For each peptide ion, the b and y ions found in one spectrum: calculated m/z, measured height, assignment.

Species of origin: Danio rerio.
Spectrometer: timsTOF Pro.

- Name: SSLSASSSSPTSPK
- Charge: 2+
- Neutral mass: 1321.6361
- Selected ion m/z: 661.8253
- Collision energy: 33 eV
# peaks
• 331.1976 : 79 [y3]
• 375.1874 : 100 [b4]
• 446.2245 : 75 [b5]
• 529.2980 : 19 [y5]
• 616.3301 : 17 [y6]
• 703.3621 : 55 [y7]
• 707.3206 : 53 [b8]
• 790.3941 : 34 [y8]
• 794.3527 : 40 [b9]
• 877.4261 : 64 [y9]
• 891.4054 : 62 [b10]
• 948.4633 : 47 [y10]
• 1035.4952 : 40 [y11]
END

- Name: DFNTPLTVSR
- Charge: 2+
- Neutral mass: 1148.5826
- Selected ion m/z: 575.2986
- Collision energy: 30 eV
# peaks
• 262.1510 : 11 [y2]
• 263.1026 : 3 [b2]
• 361.2194 : 24 [y3]
• 377.1456 : 14 [b3]
• 462.2671 : 32 [y4]
• 478.1932 : 18 [b4]
• 575.3511 : 14 [y5]
• 672.4039 : 100 [y6]
• 773.4516 : 32 [y7]
• 887.4945 : 10 [y8]
END

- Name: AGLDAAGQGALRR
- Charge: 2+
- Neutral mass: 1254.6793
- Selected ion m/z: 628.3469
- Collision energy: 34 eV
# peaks
• 331.2201 : 43 [y2]
• 357.1768 : 47 [b4]
• 428.2140 : 36 [b5]
• 444.3041 : 6 [y3]
• 499.2511 : 8 [b6]
• 515.3412 : 24 [y4]
• 556.2726 : 27 [b7]
• 572.3627 : 8 [y5]
• 684.3311 : 22 [b8]
• 700.4213 : 7 [y6]
• 757.4427 : 100 [y7]
• 828.4799 : 15 [y8]
• 899.5170 : 21 [y9]
• 1014.5439 : 8 [y10]
• 1081.5748 : 15 [b12]
END

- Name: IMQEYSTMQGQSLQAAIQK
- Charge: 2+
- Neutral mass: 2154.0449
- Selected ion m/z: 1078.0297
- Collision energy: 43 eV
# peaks
• 245.1318 : 51 [b2]
• 275.1714 : 75 [y2]
• 373.1904 : 75 [b3]
• 388.2554 : 81 [y3]
• 459.2926 : 88 [y4]
• 502.2330 : 89 [b4]
• 530.3297 : 59 [y5]
• 658.3882 : 99 [y6]
• 665.2963 : 63 [b5]
• 752.3284 : 79 [b6]
• 771.4723 : 100 [y7]
• 853.3760 : 95 [b7]
• 858.5043 : 67 [y8]
• 984.4165 : 44 [b8]
• 986.5629 : 39 [y9]
• 1043.5844 : 57 [y10]
• 1112.4751 : 37 [b9]
• 1169.4966 : 31 [b10]
• 1171.6429 : 32 [y11]
• 1302.6835 : 68 [y12]
• 1384.5872 : 13 [b12]
• 1403.7311 : 13 [y13]
• 1490.7632 : 28 [y14]
END

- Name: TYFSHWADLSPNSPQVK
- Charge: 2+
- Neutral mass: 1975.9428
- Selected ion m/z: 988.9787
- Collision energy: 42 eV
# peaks
• 374.2398 : 16 [y3]
• 412.1867 : 12 [b3]
• 471.2926 : 27 [y4]
• 558.3246 : 85 [y5]
• 636.2776 : 33 [b5]
• 672.3675 : 32 [y6]
• 769.4203 : 99 [y7]
• 822.3569 : 51 [b6]
• 856.4523 : 100 [y8]
• 893.3940 : 23 [b7]
• 969.5364 : 48 [y9]
• 1008.4210 : 50 [b8]
• 1084.5634 : 40 [y10]
• 1121.5051 : 23 [b9]
• 1155.6005 : 51 [y11]
• 1208.5371 : 29 [b10]
END

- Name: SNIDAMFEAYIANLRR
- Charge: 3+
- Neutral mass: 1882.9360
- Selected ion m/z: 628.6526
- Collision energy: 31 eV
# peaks
• 202.0822 : 49 [b2]
• 315.1663 : 18 [b3]
• 430.1932 : 62 [b4]
• 453.2694 : 49 [y7^2]
• 501.2303 : 63 [b5]
• 553.3093 : 53 [y9^2]
• 626.8435 : 90 [y10^2]
• 629.3842 : 32 [y5]
• 692.3637 : 67 [y11^2]
• 727.8823 : 50 [y12^2]
• 785.3958 : 31 [y13^2]
• 841.9378 : 100 [y14^2]
• 905.5316 : 19 [y7]
• 1252.6797 : 29 [y10]
END

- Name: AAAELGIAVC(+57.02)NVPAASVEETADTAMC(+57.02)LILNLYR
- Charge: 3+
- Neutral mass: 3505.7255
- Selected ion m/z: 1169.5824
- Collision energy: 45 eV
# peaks
• 338.1823 : 81 [y2]
• 343.1612 : 46 [b4]
• 451.2664 : 31 [y3]
• 456.2453 : 39 [b5]
• 513.2667 : 82 [b6]
• 532.7997 : 52 [y8^2]
• 565.3093 : 98 [y4]
• 598.3199 : 46 [y9^2]
• 626.3508 : 21 [b7]
• 678.3933 : 70 [y5]
• 684.3623 : 24 [y11^2]
• 697.3879 : 37 [b8]
• 791.4774 : 30 [y6]
• 796.4564 : 27 [b9]
• 904.5615 : 15 [y7]
• 956.4870 : 39 [b10]
• 1064.5922 : 23 [y8]
• 1070.5299 : 58 [b11]
• 1121.0481 : 18 [y20^2]
• 1169.5745 : 26 [y21^2]
• 1169.5983 : 100 [b12]
• 1195.6326 : 31 [y9]
• 1266.6697 : 13 [y10]
• 1441.1982 : 25 [y26^2]
END